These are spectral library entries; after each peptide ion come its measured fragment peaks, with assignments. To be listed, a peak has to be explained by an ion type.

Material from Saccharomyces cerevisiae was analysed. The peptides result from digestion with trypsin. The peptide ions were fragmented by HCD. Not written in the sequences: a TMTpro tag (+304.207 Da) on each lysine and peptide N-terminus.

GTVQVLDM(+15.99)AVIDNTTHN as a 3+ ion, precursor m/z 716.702
```
110.07 → 11 [imm H]
239.11 → 5 [int(TH)]
263.07 → 14 [int(DM(+15.99))]
270.12 → 25 [y(2)]
305.21 → 5 [tag ion]
328.19 → 7 [int(VLD)]
334.11 → 8 [int(DM(+15.99)A)]
371.17 → 9 [y(3)]
376.15 → 10 [int(LDM(+15.99))]
445.27 → 5 [b(2)-18]
463.28 → 23 [b(2)]
562.35 → 42 [b(3)]
569.23 → 6 [y(5)-17]
586.26 → 9 [y(5)]
662.42 → 6 [a(4)]
690.41 → 100 [b(4)]
701.28 → 16 [y(6)]
761.48 → 7 [a(5)]
789.48 → 49 [b(5)]
814.37 → 24 [y(7)]
902.56 → 13 [b(6)]
913.43 → 12 [y(8)]
984.47 → 9 [y(9)]
1017.59 → 12 [b(7)]
1182.54 → 7 [y(11)-64]
```
Match confidence: 0.99

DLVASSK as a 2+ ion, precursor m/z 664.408
```
305.21 → 23 [tag ion]
420.24 → 100 [b(1)]
451.32 → 39 [y(1)]
505.33 → 11 [a(2)]
533.33 → 64 [b(2)]
538.35 → 38 [y(2)]
604.40 → 20 [a(3)]
625.38 → 70 [y(3)]
632.39 → 96 [b(3)]
655.40 → 10 [parent-18^2]
696.42 → 93 [y(4)]
703.43 → 67 [b(4)]
772.45 → 9 [b(5)-18]
790.46 → 34 [b(5)]
795.49 → 34 [y(5)]
859.48 → 14 [b(6)-18]
877.49 → 15 [b(6)]
908.57 → 46 [y(6)]
```
Match confidence: 0.99

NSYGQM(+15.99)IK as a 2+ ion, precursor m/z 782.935
```
305.21 → 15 [tag ion]
419.26 → 19 [b(1)]
451.32 → 24 [y(1)]
506.29 → 10 [b(2)]
564.40 → 18 [y(2)]
647.44 → 15 [y(3)-64]
669.35 → 17 [b(3)]
726.38 → 11 [b(4)]
750.94 → 100 [parent-64^2]
854.43 → 29 [b(5)]
937.47 → 17 [b(6)-64]
995.59 → 8 [y(6)-64]
1001.47 → 14 [b(6)]
1050.55 → 14 [b(7)-64]
```
Match confidence: 0.99

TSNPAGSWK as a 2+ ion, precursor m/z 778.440
```
305.21 → 37 [tag ion]
406.26 → 44 [b(1)]
451.32 → 58 [y(1)]
493.29 → 22 [b(2)]
607.34 → 87 [b(3)]
637.40 → 29 [y(2)]
704.39 → 16 [b(4)]
724.43 → 22 [y(3)]
775.43 → 13 [b(5)]
781.45 → 36 [y(4)]
832.45 → 21 [b(6)]
891.49 → 11 [a(7)]
919.48 → 18 [b(7)]
949.54 → 100 [y(6)]
1063.59 → 18 [y(7)]
```
Match confidence: 0.99

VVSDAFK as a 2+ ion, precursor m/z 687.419
```
305.21 → 43 [tag ion]
376.29 → 40 [a(1)]
404.28 → 100 [b(1)]
451.32 → 75 [y(1)]
475.36 → 6 [a(2)]
503.35 → 47 [b(2)]
590.38 → 18 [b(3)]
598.39 → 39 [y(2)]
669.43 → 79 [y(3)]
678.41 → 11 [parent-18^2]
705.41 → 92 [b(4)]
776.45 → 47 [b(5)]
784.45 → 26 [y(4)]
871.48 → 55 [y(5)]
895.52 → 12 [a(6)]
923.52 → 43 [b(6)]
970.55 → 71 [y(6)]
```
Match confidence: 0.99